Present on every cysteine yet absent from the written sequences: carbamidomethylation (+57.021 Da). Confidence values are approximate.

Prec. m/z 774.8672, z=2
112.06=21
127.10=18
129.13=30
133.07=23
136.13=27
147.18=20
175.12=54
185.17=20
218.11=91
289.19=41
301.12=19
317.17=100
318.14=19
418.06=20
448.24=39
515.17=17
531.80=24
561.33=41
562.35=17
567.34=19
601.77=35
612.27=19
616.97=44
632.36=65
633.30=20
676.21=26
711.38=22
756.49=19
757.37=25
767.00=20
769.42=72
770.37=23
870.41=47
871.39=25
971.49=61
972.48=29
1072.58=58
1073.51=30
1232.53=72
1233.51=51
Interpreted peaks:
m/z 133.07: a1
m/z 175.12: y1
m/z 218.11: b2
m/z 289.19: a3
m/z 317.17: b3
m/z 448.24: y4
m/z 561.33: y5
m/z 562.35: y5+i
m/z 616.97: y11²⁺
m/z 632.36: y6
m/z 633.30: y6+i
m/z 769.42: y7
m/z 770.37: y7+i
m/z 870.41: y8
m/z 871.39: y8+i
m/z 971.49: y9
m/z 972.48: y9+i
m/z 1072.58: y10
m/z 1073.51: y10+i
m/z 1232.53: y11
m/z 1233.51: y11+i
Putative peptide: CGVCTTTHALSSVR
Match probability: 99%
Competing matches: none
Mods: only the fixed ones
Chemical formula: C61H105N21O22S2
Theoretical neutral mass: 1547.7184 Da
Mass error: +0.9 ppm
Intensity explained: 70%
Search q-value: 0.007
Species: Escherichia coli
Precursor neutral mass: 1547.720 Da
Cleavage: one end was not made by the enzyme
Order taken from the database: C1-G2, S11-V13

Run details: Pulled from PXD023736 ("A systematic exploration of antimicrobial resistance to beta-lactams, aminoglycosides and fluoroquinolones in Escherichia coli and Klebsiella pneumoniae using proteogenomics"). Sample source (organism): Escherichia coli. Conditions of this sample: material: cell pellet; medium: Mueller-Hinton II broth; time: overnight culture. Protease used: trypsin. Data were collected with HCD fragmentation on Orbitrap Fusion Lumos. Fragments were measured at unit resolution, so match them within 0.5 m/z.